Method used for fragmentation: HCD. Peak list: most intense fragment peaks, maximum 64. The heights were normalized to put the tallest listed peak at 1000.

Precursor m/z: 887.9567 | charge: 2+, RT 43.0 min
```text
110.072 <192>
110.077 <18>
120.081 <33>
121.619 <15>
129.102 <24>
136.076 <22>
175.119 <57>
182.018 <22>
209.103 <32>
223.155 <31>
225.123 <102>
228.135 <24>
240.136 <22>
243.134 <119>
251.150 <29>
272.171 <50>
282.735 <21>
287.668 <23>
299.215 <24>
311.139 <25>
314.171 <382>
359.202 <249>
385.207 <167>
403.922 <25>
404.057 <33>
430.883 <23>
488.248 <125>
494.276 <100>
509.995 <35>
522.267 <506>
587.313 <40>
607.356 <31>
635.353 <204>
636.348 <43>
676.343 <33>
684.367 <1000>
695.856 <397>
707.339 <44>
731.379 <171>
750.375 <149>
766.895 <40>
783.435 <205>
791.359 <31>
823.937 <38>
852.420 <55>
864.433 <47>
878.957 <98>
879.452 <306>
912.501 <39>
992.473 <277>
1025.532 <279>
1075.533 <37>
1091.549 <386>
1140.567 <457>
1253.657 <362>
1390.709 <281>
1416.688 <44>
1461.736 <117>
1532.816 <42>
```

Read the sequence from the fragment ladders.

Precursor m/z = 887.9567, charge = 2+, neutral mass = 1773.899 Da.

Reading from the C-terminal end, the y series starts at water plus a proton (19.018):
y1 175.119: +156.101 = R
y2 272.171: +97.052 = P
y3 359.202: +87.031 = S
y4 488.248: +129.046 = E
y5 587.313: +99.065 = V
y6 684.367: +97.054 = P
y7 783.435: +99.068 = V
y9 1025.532: +242.097 = maybe N + Q; order not shown
y10 1140.567: +115.035 = D
y11 1253.657: +113.090 = L/I
y12 1390.709: +137.052 = H
y13 1461.736: +71.027 = A
Between the last y ion and the whole peptide (MH+): 313.17 = an open gap

b series read N-terminus first; origin at a proton (1.007):
b2 243.134: +242.127 = maybe E + L/I, or K + N; order not shown
b3 314.171: +71.037 = A
b4 385.207: +71.036 = A
b5 522.267: +137.060 = H
b6 635.353: +113.086 = L/I
b7 750.375: +115.022 = D
b8 864.433: +114.058 = N
b9 992.473: +128.040 = Q
b10 1091.549: +99.076 = V

These steps get as far as {242.127}AAHLDNQVPVESPR, leaving the gaps open. L is written for L/I.

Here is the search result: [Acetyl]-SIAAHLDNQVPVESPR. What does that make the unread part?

[Acetyl]-SI accounts for the 242.127 gap (calc. 242.127).
Total: 1773.901 Da calculated, 1773.899 Da from the precursor.

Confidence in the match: 99%
Annotation: y_1+ at 175.12; y_2+ at 272.17; y_3+ at 359.20; y_4+ at 488.25; y_5+ at 587.31; y_6+ at 684.37; y_7+ at 783.44; y_9+ at 1025.53; y_10+ at 1140.57; y_11+ at 1253.66; y_12+ at 1390.71; y_12++ at 695.86; y_13+ at 1461.74; y_13++ at 731.38; y_14++ at 766.90; b_2+ at 243.13; b_3+ at 314.17; b_4+ at 385.21; b_5+ at 522.27; b_6+ at 635.35; b_7+ at 750.38; b_8+ at 864.43; b_9+ at 992.47; b_10+ at 1091.55; b_13+ at 1416.69; b_2-H2O+ at 225.12; a_5+ at 494.28; a_6+ at 607.36; precursor-H2O++ at 878.96; precursor-NH3++ at 879.45; int AH at 209.10; int HL-CO at 223.16; int QV at 228.14; int HL at 251.15; imm H at 110.07